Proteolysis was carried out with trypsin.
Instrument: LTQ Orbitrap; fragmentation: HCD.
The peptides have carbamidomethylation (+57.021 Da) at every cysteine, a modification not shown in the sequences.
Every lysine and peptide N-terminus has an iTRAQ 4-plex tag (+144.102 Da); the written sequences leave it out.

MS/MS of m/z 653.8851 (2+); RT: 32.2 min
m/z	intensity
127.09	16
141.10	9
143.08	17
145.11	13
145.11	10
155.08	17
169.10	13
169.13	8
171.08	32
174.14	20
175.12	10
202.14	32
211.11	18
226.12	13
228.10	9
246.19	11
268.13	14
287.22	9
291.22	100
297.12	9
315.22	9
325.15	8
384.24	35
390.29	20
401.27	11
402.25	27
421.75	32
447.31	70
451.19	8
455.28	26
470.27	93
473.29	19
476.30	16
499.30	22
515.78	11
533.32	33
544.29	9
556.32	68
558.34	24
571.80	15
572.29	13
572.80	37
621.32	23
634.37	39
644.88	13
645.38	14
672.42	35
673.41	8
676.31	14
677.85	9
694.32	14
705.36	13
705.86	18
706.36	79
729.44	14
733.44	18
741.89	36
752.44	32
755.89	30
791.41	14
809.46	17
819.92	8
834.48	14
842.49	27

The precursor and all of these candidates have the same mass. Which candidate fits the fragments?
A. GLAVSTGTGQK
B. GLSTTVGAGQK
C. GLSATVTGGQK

GLSATVTGGQK, listed as C. Matched b and y ions stand at 5 for A, 4 for B and 10 for C.

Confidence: high
Assigned peaks: 145.11 whole tag | 174.14 a1 | 202.14 b1 | 287.22 a2 | 291.22 y1 | 315.22 b2 | 384.24 b3-H2O | 401.27 y2-H2O | 402.25 b3 | 455.28 b4-H2O | 473.29 b4 | 476.30 y3 | 533.32 y4 | 556.32 b5-H2O | 634.37 y5 | 644.88 prec-H2O^2+ | 645.38 prec-NH3^2+ | 673.41 b6 | 733.44 y6 | 834.48 y7